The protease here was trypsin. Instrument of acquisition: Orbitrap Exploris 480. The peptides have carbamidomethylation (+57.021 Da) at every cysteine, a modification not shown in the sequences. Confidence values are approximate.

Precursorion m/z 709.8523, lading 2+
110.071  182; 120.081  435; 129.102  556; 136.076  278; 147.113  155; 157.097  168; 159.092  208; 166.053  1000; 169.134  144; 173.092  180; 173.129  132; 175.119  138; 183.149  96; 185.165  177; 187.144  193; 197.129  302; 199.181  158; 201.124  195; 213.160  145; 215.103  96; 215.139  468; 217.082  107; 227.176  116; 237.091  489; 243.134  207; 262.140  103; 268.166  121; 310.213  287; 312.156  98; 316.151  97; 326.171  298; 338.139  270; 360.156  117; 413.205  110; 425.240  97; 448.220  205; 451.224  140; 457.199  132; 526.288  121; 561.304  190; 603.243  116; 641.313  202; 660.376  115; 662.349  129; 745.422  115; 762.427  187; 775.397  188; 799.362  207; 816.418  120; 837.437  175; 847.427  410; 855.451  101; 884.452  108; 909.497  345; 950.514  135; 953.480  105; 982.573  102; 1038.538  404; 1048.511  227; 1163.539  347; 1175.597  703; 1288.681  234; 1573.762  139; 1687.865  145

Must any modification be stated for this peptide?
Nope.

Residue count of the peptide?
It contains 12 residues.

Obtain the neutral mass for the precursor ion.
Taking the proton mass 1.00728 off the m/z and then multiplying by 2 gives 1417.690 Da.

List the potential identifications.
GVVDSWDVLWDK
Posterior probability: 0.99

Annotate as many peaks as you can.
129.10 a2 | 147.11 y1 | 157.10 b2 | 159.09 immonium W | 262.14 y2 | 448.22 y3 | 561.30 y4 | 660.38 y5 | 775.40 y6 | 953.48 b9-H2O | 1048.51 y8 | 1163.54 y9